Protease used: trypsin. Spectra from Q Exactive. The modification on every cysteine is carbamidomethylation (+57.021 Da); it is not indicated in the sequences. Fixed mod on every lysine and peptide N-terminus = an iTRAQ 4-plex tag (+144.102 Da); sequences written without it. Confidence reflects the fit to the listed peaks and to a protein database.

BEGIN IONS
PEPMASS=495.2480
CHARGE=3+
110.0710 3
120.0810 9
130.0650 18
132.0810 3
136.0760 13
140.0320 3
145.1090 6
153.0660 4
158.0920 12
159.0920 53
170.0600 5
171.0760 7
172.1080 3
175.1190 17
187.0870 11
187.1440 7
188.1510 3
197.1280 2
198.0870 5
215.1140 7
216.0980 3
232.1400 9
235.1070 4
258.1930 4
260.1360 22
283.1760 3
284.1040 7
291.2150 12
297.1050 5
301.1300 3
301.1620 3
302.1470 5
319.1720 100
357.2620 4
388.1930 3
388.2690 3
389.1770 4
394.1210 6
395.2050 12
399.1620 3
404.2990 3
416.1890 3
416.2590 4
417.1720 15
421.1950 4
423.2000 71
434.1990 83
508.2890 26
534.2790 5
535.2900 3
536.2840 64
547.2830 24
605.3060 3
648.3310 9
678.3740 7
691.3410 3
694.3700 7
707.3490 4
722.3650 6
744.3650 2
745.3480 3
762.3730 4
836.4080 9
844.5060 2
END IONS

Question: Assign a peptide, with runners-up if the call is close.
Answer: DYIWNTLN[Deamidated]SGR [0.99]

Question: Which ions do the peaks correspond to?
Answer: y1 (175.1190), y2 (232.1400), y3 (319.1720), y4 (434.1990), y5 (547.2830), y6 (648.3310), y7 (762.3730), b1 (260.1360), b2 (423.2000), b3 (536.2840), b4 (722.3650), b5 (836.4080), y1-NH3 (158.0920), y2-NH3 (215.1140), y3-H2O (301.1620), y3-NH3 (302.1470), y4-H2O (416.1890), y4-NH3 (417.1720), y7-H2O (744.3650), y7-NH3 (745.3480), a2 (395.2050), a3 (508.2890), a4 (694.3700), int NT-H2O (198.0870), int NT (216.0980), int WN (301.1300), imm. Y (136.0760), imm. W (159.0920), tag ion (145.1090)

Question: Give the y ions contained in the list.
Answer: y1, y2, y3, y4, y5, y6 and y7.

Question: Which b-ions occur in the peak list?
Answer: b1, b2, b3, b4 and b5.

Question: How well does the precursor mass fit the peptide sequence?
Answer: The error is -0.2 ppm relative to the theoretical m/z of 495.2481.